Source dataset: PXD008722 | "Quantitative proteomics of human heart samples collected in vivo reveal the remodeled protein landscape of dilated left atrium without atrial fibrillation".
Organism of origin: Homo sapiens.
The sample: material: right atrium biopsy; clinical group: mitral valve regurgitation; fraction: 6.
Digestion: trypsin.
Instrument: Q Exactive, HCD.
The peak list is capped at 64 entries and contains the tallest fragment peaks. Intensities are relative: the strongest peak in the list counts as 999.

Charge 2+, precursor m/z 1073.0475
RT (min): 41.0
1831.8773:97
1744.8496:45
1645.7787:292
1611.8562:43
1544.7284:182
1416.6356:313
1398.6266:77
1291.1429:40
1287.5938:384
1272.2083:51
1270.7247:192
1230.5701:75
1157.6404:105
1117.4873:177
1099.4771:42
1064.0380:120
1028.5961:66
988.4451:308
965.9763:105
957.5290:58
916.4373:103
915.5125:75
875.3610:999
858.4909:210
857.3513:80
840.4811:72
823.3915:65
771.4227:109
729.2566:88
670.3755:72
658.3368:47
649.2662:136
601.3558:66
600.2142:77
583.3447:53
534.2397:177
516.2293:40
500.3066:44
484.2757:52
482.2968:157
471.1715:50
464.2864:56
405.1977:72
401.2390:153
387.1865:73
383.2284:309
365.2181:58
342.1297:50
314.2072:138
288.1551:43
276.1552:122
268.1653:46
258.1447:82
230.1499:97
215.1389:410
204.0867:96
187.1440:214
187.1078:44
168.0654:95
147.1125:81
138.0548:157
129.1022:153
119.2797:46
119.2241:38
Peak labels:
m/z 147.1125: y1 +K
m/z 276.1552: y2 +E
m/z 405.1977: y3 +E
m/z 534.2397: y4 +E
m/z 649.2662: y5 +D
m/z 875.3610: y7 +PE
m/z 988.4451: y8 +L
m/z 1117.4873: y9 +E
m/z 1230.5701: y10 +L
m/z 1287.5938: y11 +G
m/z 1416.6356: y12 +E
m/z 1544.7284: y13 +K
m/z 1645.7787: y14 +T
m/z 823.3915: y14^2
m/z 1744.8496: y15 +V
m/z 1831.8773: y16 +S
m/z 916.4373: y16^2
m/z 965.9763: y17^2 +V
m/z 215.1389: b2 +TL
m/z 314.2072: b3 +V
m/z 401.2390: b4 +S
m/z 500.3066: b5 +V
m/z 601.3558: b6 +T
m/z 858.4909: b8 +KE
m/z 915.5125: b9 +G
m/z 1028.5961: b10 +L
m/z 1157.6404: b11 +E
m/z 1270.7247: b12 +L
m/z 1611.8562: b15 +PED
m/z 129.1022: y1-H2O
m/z 258.1447: y2-H2O
m/z 387.1865: y3-H2O
m/z 516.2293: y4-H2O
m/z 857.3513: y7-H2O
m/z 1099.4771: y9-H2O
m/z 1398.6266: y12-H2O
m/z 383.2284: b4-H2O
m/z 482.2968: b5-H2O
m/z 583.3447: b6-H2O
m/z 840.4811: b8-H2O
m/z 187.1440: a2
m/z 1064.0380: parent-H2O^2
m/z 187.1078: internal VS
m/z 230.1499: internal TK
m/z 288.1551: internal SVT
m/z 342.1297: internal PED
m/z 471.1715: internal PEDE
m/z 600.2142: internal PEDEE
m/z 729.2566: internal PEDEEE
Top candidate: TLVSVTKEGLELPEDEEEK, 0.99
PTMs: none; Formula: C92H153N21O37; Calculated monoisotopic mass: 2144.0736 Da; Backbone bonds with an ion: 16 of 18; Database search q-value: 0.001; From protein: Heat shock protein HSP 90-alpha (HSP90AA1, P07900); Protein positions: 540-558; Precursor neutral mass: 2144.080 Da; Residues whose order the peaks leave open: T1-L2, P13-E14